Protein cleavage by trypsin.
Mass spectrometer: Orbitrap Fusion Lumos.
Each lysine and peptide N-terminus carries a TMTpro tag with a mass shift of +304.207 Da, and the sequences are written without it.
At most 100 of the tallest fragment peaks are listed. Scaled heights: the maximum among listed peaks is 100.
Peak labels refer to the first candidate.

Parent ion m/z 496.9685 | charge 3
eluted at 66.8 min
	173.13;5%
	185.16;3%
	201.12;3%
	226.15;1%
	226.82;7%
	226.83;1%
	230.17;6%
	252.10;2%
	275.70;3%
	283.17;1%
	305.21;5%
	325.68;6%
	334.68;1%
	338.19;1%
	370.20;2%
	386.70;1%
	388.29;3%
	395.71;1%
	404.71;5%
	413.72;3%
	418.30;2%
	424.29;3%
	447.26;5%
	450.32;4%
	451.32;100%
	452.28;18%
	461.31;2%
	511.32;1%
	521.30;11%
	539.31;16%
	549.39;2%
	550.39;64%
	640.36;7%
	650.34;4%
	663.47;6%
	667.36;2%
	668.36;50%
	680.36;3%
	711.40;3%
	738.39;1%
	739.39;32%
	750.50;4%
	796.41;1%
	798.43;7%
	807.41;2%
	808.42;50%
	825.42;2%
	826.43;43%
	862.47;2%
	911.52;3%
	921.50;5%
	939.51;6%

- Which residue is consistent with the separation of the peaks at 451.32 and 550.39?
  Between the peaks lies a gap of 99.07, matching valine (V), for which the residue mass is 99.07.

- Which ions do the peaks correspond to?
  y1 (451.32), y2 (550.39), b3 (668.36), b5-H2O (808.42), b5 (826.43), b4 (739.39), b1 (452.28), b2 (539.31), b2-H2O (521.30), a5 (798.43), a3 (640.36), y3 (663.47), b6 (939.51), internal-SL-CO (173.13), b6-H2O (921.50), tag ion (305.21), b3-H2O (650.34), y4 (750.50), a4 (711.40), internal-SL (201.12), y2²⁺ (275.70), a1 (424.29), a6 (911.52), a2 (511.32)

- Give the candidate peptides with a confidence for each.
  FSEASLVK (prob. 0.99)